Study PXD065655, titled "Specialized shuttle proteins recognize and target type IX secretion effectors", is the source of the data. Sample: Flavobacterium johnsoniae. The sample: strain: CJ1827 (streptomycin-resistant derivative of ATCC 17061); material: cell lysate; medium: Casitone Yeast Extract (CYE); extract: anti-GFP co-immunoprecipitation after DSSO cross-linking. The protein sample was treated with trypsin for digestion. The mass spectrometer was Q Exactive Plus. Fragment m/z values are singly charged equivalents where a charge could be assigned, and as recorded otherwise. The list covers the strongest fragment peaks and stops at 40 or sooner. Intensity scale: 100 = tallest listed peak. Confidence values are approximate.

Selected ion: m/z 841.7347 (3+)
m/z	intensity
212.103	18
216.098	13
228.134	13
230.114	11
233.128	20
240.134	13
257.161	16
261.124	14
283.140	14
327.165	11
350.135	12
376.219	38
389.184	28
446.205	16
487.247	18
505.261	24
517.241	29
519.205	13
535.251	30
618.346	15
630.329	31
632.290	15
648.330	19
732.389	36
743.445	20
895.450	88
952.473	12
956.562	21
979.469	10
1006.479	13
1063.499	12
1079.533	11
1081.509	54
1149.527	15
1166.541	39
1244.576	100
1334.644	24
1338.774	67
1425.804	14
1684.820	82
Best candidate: AGTAYAISTNTDIYE[Carbamidomethyl]YNLETQK (likely, 75%) or none of these (long shot, 25%)
Measured neutral mass: 2522.182 Da
Fragment assignments: [(1244.58, "y9"), (895.45, "y7"), (1081.51, "y8"), (1166.54, "b12"), (376.22, "y3"), (732.39, "y6"), (630.33, "b7-H2O"), (535.25, "b6"), (517.24, "b6-H2O"), (505.26, "y4"), (648.33, "b7"), (487.25, "y4-H2O"), (212.10, "b3-H2O"), (257.16, "y2-H2O"), (446.21, "b5-H2O"), (618.35, "y5"), (283.14, "b4-H2O"), (228.13, "internal-NL"), (216.10, "internal-TN"), (350.14, "internal-YE[Carbamidomethyl]"), (1063.50, "y8-H2O"), (230.11, "b3")]